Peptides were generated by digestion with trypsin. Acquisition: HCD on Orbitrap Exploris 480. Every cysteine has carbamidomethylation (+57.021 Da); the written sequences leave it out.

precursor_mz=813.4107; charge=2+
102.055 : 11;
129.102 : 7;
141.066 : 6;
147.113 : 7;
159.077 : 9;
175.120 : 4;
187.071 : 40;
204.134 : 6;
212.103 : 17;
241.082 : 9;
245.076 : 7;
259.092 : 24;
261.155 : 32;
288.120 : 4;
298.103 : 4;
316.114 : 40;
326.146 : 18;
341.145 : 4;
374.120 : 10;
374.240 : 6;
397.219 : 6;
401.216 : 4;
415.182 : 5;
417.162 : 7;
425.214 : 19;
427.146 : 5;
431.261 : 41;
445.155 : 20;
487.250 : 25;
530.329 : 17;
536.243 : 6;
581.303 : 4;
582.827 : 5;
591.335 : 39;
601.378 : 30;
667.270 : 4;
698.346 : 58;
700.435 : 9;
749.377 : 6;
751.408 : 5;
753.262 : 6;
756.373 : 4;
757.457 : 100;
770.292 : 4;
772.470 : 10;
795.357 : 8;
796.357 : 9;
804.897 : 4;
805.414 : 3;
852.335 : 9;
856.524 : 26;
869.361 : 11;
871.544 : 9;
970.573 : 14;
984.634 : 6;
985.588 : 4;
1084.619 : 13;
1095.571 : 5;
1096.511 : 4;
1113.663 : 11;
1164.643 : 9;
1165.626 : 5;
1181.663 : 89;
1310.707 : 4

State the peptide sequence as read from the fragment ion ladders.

The neutral mass calculated from the precursor m/z 813.4107 and charge 2+ is 1624.807 Da.

y-ion ladder, read starting at the C-terminus, from H2O plus a proton (19.018):
y1 147.113: +128.095 = K
y2 204.134: +57.021 = G
y3 261.155: +57.021 = G
y4 374.240: +113.085 = L/I
y5 431.261: +57.021 = G
y6 530.329: +99.068 = V
y8 700.435: +170.106 = perhaps A + V, or G + L/I (order unknown)
y9 757.457: +57.022 = G
y10 856.524: +99.067 = V
y11 970.573: +114.049 = N
y12 1084.619: +114.046 = N
y13 1181.663: +97.044 = P
y14 1310.707: +129.044 = E
Final y -> MH+: 315.11 = perhaps E + W (order unknown)

Start at 1.007 (a proton) and follow the b series from the N-terminus:
b(n) 187.071: +186.064 = perhaps W, or A + D, or E + G (order unknown)
b(n) 316.114: +129.043 = E
b(n) 445.155: +129.041 = E
b(n) 770.292: +325.137 = an unresolved gap
b(n) 869.361: +99.069 = V

So far the sequence reads [186.064]EEPNNVG[170.106]VGLGGK, with masses in place of the unread parts. Each L may be isoleucine.

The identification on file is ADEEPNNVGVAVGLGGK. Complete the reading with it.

AD weighs 186.064, for the gap of 186.064.
VA weighs 170.106, for the gap of 170.106.
Its calculated mass is 1624.806 Da, and the precursor gives 1624.807.

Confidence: 0.99
Matched peaks:
imm E 102.055
y(1)-H2O 129.102
y(1) 147.113
a(2) 159.077
b(2) 187.071
y(2) 204.134
internal PN 212.103
internal EE-H2O 241.082
internal DE 245.076
internal EE 259.092
y(3) 261.155
a(3) 288.120
b(3)-H2O 298.103
b(3) 316.114
internal PNN 326.146
internal EPN 341.145
internal DEE 374.120
y(4) 374.240
a(4) 417.162
internal PNNV 425.214
b(4)-H2O 427.146
y(5) 431.261
b(4) 445.155
y(6) 530.329
internal PNNVGV 581.303
y(13)-NH3^2 582.827
y(13)^2 591.335
y(8) 700.435
b(7)-NH3 753.262
y(9) 757.457
b(7) 770.292
precursor-NH3^2 804.897
b(8)-NH3 852.335
y(10) 856.524
b(8) 869.361
y(11) 970.573
y(12) 1084.619
y(13)-NH3 1164.643
y(13) 1181.663
y(14) 1310.707